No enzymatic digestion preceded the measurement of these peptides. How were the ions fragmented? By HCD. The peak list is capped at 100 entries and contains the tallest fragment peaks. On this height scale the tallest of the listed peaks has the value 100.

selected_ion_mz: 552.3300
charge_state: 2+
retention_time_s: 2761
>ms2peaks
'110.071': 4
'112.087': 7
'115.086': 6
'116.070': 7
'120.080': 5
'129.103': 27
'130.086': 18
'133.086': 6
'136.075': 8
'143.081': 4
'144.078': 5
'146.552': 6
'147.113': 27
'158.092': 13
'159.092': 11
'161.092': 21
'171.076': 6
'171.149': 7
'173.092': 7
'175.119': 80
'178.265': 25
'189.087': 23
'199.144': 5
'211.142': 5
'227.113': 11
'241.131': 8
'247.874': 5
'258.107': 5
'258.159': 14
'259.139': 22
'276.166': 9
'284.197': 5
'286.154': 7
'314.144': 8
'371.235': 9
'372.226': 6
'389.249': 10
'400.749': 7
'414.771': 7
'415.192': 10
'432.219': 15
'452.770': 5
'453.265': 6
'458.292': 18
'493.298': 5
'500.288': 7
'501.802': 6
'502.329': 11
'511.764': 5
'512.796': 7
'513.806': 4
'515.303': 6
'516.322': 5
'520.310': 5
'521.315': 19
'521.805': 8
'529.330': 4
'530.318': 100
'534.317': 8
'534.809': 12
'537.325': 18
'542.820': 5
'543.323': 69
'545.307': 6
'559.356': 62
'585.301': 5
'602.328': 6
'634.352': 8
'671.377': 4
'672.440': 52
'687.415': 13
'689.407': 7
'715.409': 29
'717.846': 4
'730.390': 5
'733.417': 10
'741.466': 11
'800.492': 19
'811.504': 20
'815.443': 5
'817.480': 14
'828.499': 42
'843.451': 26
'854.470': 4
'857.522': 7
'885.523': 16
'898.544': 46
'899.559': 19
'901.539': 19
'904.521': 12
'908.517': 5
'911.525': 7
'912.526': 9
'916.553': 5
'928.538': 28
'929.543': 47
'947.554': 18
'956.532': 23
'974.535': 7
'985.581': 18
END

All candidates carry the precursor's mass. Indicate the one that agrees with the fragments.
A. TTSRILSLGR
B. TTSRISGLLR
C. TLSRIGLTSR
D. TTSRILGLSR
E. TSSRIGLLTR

Candidate E: TSSRIGLLTR. Matching the b and y ions to the spectrum gives 3 for A, 3 for B, 5 for C, 3 for D and 16 for E.

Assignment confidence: 99%
Peak identities: 112.087 is immonium R-NH3, 158.092 is y1-NH3, 161.092 is a2, 171.076 is b2-H2O, 175.119 is y1, 189.087 is b2, 258.107 is b3-H2O, 258.159 is y2-H2O, 259.139 is y2-NH3, 276.166 is y2, 284.197 is int IGL, 371.235 is y3-H2O, 372.226 is y3-NH3, 389.249 is y3, 414.771 is y7^2, 415.192 is b4-NH3, 432.219 is b4, 458.292 is y8^2, 493.298 is y9-NH3^2, 501.802 is y9^2, 502.329 is y4, 543.323 is parent-H2O^2, 545.307 is b5, 559.356 is y5, 585.301 is b6-NH3, 602.328 is b6, 672.440 is y6, 687.415 is a7, 715.409 is b7, 811.504 is y7-NH3, 828.499 is b8, 898.544 is y8-NH3, 911.525 is b9-H2O, 912.526 is b9-NH3, 929.543 is b9, 985.581 is y9-NH3